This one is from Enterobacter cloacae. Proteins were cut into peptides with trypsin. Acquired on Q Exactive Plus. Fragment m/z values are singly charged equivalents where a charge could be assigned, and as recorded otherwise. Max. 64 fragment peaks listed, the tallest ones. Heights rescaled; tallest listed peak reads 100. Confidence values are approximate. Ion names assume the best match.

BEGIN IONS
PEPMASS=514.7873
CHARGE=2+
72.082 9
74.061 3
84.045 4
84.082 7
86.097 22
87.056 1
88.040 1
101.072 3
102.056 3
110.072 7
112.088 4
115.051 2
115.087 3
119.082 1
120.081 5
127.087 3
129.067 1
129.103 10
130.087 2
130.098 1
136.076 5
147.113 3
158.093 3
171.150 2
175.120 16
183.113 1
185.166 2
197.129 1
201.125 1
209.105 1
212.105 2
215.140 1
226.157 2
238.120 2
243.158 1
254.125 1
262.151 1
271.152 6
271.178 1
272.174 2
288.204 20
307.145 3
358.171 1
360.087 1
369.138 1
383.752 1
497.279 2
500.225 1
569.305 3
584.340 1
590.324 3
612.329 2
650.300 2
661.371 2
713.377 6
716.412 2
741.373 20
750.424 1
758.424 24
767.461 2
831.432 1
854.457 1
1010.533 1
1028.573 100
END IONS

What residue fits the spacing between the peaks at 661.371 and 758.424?
Gap of 97.053 observed, consistent with residue mass 97.053 for proline (P).

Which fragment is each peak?
ion	m/z
y1 +R	175.120
y2 +I	288.204
y5 +MIE	661.371
y6 +P	758.424
b2 +GG	115.051
b3 +R	271.152
b6 +PMI	612.329
b7 +E	741.373
b8 +I	854.457
y1-NH3	158.093
y2-NH3	271.178
b3-NH3	254.125
a2	87.056
a3	243.158
a7	713.377
precursor	1028.573
immonium E-H2O	84.045
immonium L/I	86.097
immonium E	102.056
immonium R-NH3	112.088

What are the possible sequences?
GGRPMIEIR
Assignment confidence: 99%